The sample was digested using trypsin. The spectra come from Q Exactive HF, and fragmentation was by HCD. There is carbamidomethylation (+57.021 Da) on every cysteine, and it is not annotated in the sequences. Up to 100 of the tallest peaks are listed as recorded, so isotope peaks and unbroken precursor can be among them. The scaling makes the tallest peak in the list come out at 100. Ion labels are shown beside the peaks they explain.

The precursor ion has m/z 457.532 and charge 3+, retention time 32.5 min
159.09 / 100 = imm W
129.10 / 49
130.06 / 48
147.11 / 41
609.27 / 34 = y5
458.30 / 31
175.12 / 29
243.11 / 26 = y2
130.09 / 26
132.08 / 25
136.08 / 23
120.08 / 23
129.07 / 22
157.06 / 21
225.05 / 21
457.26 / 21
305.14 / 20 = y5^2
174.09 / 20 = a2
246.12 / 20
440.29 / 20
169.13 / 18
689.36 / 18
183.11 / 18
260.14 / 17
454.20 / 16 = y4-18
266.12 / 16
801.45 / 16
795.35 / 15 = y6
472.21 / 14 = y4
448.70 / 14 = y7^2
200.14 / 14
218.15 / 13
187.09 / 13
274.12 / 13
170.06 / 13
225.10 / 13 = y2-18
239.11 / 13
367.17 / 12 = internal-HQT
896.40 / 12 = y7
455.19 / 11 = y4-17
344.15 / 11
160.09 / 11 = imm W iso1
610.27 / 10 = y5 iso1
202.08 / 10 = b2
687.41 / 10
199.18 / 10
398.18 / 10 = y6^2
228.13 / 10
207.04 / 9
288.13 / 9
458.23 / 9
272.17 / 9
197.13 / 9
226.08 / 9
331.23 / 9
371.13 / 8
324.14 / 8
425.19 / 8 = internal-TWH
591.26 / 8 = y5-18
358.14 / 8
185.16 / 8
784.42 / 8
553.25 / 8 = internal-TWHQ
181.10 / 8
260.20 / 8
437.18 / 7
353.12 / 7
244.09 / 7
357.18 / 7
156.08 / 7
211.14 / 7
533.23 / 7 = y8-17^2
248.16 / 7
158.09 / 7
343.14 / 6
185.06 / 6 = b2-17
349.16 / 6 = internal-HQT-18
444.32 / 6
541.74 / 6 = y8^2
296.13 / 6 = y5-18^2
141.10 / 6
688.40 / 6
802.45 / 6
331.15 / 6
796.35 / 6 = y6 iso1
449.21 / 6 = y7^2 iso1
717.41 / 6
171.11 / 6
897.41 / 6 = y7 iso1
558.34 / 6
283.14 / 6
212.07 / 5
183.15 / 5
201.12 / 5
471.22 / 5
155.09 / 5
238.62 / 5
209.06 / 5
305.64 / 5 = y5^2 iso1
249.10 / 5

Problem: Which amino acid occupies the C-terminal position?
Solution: Serine (S)

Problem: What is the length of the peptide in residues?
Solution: It has 11 residues.

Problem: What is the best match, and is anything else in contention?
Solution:
* NSSWTWHQTHS (confidence 0.99)

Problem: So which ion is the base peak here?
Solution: For m/z 159.09, the assignment is imm W: the immonium ion of tryptophan.

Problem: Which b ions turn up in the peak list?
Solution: b2.

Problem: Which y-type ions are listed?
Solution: y2, y4, y5, y6, y7 and y8.

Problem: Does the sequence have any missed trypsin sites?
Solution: No site was missed.